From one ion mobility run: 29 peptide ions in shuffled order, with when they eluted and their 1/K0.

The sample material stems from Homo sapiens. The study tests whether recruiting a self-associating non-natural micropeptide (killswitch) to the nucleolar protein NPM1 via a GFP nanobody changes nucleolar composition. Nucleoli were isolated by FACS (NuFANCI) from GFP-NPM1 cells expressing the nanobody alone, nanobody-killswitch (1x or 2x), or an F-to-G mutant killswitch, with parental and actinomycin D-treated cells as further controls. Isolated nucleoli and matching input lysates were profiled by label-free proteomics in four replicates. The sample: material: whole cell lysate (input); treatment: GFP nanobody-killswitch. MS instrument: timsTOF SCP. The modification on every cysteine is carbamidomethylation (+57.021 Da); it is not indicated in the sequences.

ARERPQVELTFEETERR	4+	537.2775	24.4	0.870
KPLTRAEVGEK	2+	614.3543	11.3	0.937
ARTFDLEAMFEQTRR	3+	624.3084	42.3	0.907
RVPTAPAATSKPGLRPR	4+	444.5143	15.4	0.821
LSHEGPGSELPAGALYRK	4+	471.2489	25.8	0.795
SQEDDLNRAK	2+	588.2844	11.2	0.898
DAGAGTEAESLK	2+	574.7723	15.5	0.891
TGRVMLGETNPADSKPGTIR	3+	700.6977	22.9	0.936
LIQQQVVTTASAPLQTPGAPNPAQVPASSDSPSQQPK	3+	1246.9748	38.8	1.213
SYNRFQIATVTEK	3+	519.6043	27.7	0.847
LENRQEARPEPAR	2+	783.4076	11.1	1.031
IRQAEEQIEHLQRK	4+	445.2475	16.2	0.720
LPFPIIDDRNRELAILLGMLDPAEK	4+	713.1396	63.0	0.907
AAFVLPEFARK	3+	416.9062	39.3	0.742
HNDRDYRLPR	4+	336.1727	12.9	0.664
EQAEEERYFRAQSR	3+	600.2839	16.6	0.860
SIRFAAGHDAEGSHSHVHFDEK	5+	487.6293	17.7	0.789
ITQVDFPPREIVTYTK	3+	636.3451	39.9	0.855
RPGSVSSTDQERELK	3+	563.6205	12.2	0.881
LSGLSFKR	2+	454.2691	22.7	0.828
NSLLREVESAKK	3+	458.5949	22.9	0.734
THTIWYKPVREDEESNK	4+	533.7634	19.1	0.829
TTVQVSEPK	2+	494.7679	15.7	0.850
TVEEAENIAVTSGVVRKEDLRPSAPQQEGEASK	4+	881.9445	30.6	1.025
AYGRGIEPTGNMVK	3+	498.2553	21.2	0.776
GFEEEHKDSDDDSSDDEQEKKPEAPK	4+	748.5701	12.0	0.982
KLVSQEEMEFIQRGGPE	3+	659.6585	34.6	0.919
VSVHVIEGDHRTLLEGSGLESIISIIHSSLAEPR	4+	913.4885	60.6	1.134
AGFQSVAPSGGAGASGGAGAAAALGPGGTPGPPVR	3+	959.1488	37.2	1.187